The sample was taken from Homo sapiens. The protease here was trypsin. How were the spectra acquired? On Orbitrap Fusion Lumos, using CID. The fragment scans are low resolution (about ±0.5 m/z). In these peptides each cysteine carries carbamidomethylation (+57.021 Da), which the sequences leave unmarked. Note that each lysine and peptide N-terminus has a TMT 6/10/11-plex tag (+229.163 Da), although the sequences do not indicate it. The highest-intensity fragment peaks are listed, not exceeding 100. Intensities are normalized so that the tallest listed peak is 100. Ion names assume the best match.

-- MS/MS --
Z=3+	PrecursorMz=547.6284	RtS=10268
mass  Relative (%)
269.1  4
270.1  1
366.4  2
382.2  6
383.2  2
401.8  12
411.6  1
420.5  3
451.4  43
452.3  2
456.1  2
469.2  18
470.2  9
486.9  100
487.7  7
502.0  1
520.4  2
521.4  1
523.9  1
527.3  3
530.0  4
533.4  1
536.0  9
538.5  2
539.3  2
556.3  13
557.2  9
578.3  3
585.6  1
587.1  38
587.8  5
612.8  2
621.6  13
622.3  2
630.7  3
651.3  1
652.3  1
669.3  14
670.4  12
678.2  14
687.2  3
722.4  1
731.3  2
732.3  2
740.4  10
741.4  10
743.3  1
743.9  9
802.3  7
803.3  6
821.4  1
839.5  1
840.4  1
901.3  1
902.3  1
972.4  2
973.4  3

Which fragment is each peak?
y2 +IH at 269.1; y3 +L at 382.2; y4 +S at 469.2; y5 +S at 556.3; y6 +L at 669.3; y7 +A at 740.4; y8 +V at 839.5; y8++ at 420.5; b5 at 731.3; b6 +A at 802.3; b6++ at 401.8; b7++ +V at 451.4; b8 +A at 972.4; b8++ at 486.9; b10++ +LS at 587.1; y3 13C at 383.2

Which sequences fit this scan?
#1 DDEAAAVALSSLIH [99%]

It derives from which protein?
X-ray repair cross-complementing protein 5 (XRCC5, P13010), residues 369 to 382.

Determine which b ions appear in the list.
b5, b6, b7, b8 and b10.

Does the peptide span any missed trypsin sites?
No missed sites.

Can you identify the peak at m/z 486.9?
m/z 486.9: b8++, the first 8 residues (DDEAAAVA), charge 2+.